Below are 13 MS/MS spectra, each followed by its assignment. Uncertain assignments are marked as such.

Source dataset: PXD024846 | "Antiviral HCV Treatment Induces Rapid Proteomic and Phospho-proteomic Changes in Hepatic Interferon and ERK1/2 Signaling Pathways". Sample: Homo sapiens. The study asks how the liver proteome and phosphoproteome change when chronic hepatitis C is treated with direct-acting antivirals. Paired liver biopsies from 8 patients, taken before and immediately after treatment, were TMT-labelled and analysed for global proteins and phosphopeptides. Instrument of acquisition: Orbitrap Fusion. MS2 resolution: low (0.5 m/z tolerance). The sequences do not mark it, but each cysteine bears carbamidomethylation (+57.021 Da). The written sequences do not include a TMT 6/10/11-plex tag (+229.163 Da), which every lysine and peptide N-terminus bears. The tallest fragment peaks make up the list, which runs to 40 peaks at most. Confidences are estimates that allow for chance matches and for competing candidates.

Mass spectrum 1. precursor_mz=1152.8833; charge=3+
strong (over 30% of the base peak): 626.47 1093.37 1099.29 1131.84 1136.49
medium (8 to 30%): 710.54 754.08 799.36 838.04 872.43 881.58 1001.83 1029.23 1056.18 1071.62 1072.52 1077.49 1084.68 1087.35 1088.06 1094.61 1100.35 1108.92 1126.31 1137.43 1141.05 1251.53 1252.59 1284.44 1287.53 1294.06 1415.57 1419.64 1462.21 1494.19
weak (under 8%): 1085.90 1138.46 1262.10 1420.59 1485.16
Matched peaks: no ion series assigned
Possible peptides: no peptide assigned

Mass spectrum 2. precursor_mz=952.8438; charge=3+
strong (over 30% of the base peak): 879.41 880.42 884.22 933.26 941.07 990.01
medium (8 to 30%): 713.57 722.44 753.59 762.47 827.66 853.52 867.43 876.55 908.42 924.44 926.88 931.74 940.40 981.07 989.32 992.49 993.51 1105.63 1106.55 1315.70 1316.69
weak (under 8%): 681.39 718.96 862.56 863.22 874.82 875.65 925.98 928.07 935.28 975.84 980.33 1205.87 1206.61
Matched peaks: no ion series assigned
Possible peptides: unassigned

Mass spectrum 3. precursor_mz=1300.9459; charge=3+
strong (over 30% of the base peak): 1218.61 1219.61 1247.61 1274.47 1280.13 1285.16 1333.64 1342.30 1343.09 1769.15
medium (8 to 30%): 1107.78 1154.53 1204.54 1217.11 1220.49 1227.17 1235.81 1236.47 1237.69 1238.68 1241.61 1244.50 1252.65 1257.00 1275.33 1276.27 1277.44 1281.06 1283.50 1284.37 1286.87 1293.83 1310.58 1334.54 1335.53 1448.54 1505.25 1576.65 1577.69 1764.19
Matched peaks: no ion series assigned
Possible peptides: none found

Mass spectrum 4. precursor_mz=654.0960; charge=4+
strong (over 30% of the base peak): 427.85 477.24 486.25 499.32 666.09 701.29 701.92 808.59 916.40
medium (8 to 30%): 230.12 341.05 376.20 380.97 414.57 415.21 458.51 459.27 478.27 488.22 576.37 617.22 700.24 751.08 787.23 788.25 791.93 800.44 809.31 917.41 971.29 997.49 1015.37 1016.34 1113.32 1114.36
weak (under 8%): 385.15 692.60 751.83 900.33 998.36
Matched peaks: y1 +K at 376.20; y2 +T at 477.24; y3 +V at 576.37; y6 +PNE at 916.40; y8++ +GK at 666.09; y9++ +A at 701.92; y10++ +V at 751.08; y11++ +D at 808.59; b2 +EE at 488.22; b3 +E at 617.22; b6 +TS(+79.97)I at 998.36; b7 +D at 1113.32; y9-H2O++ at 692.60; b4-H2O at 700.24; b5-H3PO4 at 787.23; b6-H3PO4 at 900.33; b7-H3PO4 at 1015.37; b11-H3PO4++ at 800.44; y2 M+1 at 478.27; b5-H3PO4 M+1 at 788.25; y6 M+1 at 917.41
Possible peptides:
#1 EEETS(+79.97)IDVAGKPNEVTK - 50%
#2 EEET(+79.97)SIDVAGKPNEVTK - 50%

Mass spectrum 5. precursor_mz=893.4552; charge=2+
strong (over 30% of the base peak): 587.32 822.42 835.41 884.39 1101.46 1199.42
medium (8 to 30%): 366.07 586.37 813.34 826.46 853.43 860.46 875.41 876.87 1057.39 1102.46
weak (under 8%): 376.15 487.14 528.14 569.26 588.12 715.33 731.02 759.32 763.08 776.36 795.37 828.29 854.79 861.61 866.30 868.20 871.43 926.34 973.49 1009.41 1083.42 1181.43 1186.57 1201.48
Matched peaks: y1 +K at 376.15; y3 +PN at 587.32; y5 +GD at 759.32; y6 +T at 860.46; y7 +L at 973.49; y8 +E at 1102.46; y9 +V at 1201.48; b5 at 813.34; b6 +L at 926.34; b9 +TGD at 1199.42; y3-H2O at 569.26; b3-H3PO4 at 487.14; b4-H3PO4 at 586.37; b5-H3PO4 at 715.33; b5-H2O at 795.37; b6-H3PO4 at 828.29; b7-H2O at 1009.41; b9-H3PO4 at 1101.46; b9-H2O at 1181.43; prec-H2O++ at 884.39; y3 M+1 at 588.12; y6 M+1 at 861.61
Possible peptides:
#1 S(+79.97)TSVELTGDPNK - 45%
#2 STS(+79.97)VELTGDPNK - 35%
#3 ST(+79.97)SVELTGDPNK - 15%

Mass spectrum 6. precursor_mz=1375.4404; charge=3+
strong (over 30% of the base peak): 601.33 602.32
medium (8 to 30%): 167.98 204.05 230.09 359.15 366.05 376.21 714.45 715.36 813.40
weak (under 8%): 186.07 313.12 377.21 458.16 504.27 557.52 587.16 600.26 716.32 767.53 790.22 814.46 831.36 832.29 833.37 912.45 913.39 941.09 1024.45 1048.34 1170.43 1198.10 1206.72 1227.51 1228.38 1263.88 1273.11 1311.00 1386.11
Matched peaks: no ion series assigned
Possible peptides: unassigned

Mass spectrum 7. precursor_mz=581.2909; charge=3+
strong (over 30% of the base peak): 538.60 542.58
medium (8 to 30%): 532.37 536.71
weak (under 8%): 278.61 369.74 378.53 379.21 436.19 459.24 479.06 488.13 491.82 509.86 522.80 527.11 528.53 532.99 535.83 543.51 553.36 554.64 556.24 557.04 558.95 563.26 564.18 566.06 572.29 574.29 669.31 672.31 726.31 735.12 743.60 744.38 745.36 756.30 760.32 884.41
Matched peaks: b3 +ASA at 459.24; b4 +P at 556.24; b5 +I at 669.31; b6 +S at 756.30; b7 +Q at 884.41; b8++ +W at 535.83; y6-H3PO4 at 760.32; b6-H2O++ at 369.74
Possible peptides:
#1 ASAPISQWSSS(+79.97)RR - 40%
#2 ASAPISQWSS(+79.97)SRR - 30%
#3 ASAPISQWS(+79.97)SSRR - 30%

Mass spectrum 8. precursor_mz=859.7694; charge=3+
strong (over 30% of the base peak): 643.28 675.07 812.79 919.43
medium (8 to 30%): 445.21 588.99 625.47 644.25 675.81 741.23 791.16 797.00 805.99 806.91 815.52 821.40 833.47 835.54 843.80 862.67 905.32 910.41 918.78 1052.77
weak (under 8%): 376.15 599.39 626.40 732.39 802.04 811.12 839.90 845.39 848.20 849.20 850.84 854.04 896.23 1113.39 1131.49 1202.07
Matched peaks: no ion series assigned
Possible peptides: unidentified

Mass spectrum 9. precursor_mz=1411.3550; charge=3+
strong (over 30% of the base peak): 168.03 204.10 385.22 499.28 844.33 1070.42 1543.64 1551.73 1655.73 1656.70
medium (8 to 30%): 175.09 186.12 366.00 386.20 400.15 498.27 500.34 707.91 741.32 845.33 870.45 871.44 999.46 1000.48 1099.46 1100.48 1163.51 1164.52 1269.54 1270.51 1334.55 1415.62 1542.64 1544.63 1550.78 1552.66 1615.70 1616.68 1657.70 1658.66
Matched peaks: no ion series assigned
Possible peptides: none found

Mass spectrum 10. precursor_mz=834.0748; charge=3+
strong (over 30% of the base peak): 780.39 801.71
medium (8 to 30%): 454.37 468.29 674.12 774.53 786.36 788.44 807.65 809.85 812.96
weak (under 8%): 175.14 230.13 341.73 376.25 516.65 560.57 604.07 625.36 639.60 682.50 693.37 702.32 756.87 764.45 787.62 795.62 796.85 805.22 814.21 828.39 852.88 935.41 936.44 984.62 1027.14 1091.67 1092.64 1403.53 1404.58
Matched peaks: y1 +R at 175.14; b5 at 807.65; b6 +Q at 935.41; b6++ at 468.29; b8++ +PS at 560.57; y13-H2O++ at 774.53; b4-NH3 at 693.37; b11-H3PO4++ at 674.12; b14-H3PO4++ at 852.88; b16-H3PO4++ at 984.62; a8 at 1091.67; prec-H3PO4+++ at 801.71; b6 M+1 at 936.44
Possible peptides:
#1 QRPVPQPSSAS(+79.97)LDEYTLM(+15.99)R - 65%
#2 QRPVPQPSS(+79.97)ASLDEYTLM(+15.99)R - 15%
#3 QRPVPQPS(+79.97)SASLDEYTLM(+15.99)R - 10%
#4 QRPVPQPSSASLDEYT(+79.97)LM(+15.99)R - 5%

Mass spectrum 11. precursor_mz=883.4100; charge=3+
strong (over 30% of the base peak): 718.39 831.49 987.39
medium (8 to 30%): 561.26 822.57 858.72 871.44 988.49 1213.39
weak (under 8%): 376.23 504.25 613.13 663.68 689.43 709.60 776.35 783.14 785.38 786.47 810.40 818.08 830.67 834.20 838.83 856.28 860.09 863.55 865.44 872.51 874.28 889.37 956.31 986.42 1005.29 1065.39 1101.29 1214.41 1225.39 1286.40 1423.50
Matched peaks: y2 +QK at 504.25; y3 +G at 561.26; y4 +Q at 689.43; y6 +SS at 863.55; y8 +SD at 1065.39; y9 +C at 1225.39; y11++ +PL at 718.39; y13++ +PE at 831.49; b6 at 874.28; b7 +I at 987.39; b9 +PE at 1213.39; b11 +PL at 1423.50; y13-H2O++ at 822.57; b6-H2O at 856.28; b7-H3PO4 at 889.37; b8-H3PO4 at 986.42; b7 M+1 at 988.49; b9 M+1 at 1214.41
Possible peptides:
#1 SSS(+79.97)TSDIPEPLCSDSSQGQK - 30%
#2 SS(+79.97)STSDIPEPLCSDSSQGQK - 30%
#3 SSSTS(+79.97)DIPEPLCSDSSQGQK - 15%
#4 SSST(+79.97)SDIPEPLCSDSSQGQK - 15%

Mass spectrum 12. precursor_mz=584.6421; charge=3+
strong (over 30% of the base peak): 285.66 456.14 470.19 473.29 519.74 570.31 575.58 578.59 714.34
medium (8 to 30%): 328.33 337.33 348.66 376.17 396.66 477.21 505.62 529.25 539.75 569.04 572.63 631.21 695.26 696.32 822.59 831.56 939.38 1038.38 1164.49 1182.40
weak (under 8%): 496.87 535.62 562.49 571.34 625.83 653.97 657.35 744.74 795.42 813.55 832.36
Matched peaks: y1 +K at 376.17; y2 +P at 473.29; y3 +P at 570.31; y3++ at 285.66; y4 +S at 657.35; y5 +G at 714.34; y6 +V at 813.55; y8++ +PF at 529.25; b4 at 695.26; b5++ +P at 396.66; b6 +F at 939.38; b6++ at 470.19; b7 +V at 1038.38; b7++ at 519.74; b9 +GS at 1182.40; y6-H2O at 795.42; y10-H2O++ at 625.83; b9-H2O at 1164.49; b10-H2O++ at 631.21; a2 at 456.14; prec-H2O+++ at 578.59; y3 M+1 at 571.34
Possible peptides:
#1 SS(+79.97)PNPFVGSPPK - 85%
#2 S(+79.97)SPNPFVGSPPK - 10%
Molecular formula: C71[13C]8H125N16[15N]2O24P | Calculated monoisotopic mass: 1750.9061 Da | Bonds covered: 8 of 11

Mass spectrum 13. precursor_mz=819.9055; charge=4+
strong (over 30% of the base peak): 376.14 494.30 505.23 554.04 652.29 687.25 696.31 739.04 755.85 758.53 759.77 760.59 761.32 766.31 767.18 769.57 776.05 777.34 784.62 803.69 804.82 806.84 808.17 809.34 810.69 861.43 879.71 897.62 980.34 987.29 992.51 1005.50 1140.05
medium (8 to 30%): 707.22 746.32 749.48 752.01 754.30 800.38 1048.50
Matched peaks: no ion series assigned
Possible peptides: unidentified